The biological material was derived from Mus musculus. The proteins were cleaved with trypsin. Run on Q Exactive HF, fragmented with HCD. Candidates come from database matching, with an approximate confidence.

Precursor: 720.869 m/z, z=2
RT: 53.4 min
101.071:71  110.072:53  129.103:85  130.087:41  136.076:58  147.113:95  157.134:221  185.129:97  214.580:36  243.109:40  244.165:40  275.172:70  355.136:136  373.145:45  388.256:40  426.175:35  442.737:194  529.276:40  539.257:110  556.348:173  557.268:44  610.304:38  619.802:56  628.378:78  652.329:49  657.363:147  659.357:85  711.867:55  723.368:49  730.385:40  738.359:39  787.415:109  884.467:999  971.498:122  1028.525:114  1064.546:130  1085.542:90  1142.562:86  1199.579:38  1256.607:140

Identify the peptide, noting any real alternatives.
1) ALGGGGGSPGACPALGAK: confident

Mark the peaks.
y1-H2O at 129.103, y1-NH3 at 130.087, y1 at 147.113, a2 at 157.134, b2 at 185.129, y3 at 275.172, y4 at 388.256, y10++ at 442.737, a8 at 529.276, b8-H2O at 539.257, y6 at 556.348, b8 at 557.268, y16-H2O++ at 619.802, y7 at 659.357, precursor-H2O++ at 711.867, y9 at 787.415, y10 at 884.467, y11 at 971.498, y12 at 1028.525, y13 at 1085.542, y14 at 1142.562, y15 at 1199.579, y16 at 1256.607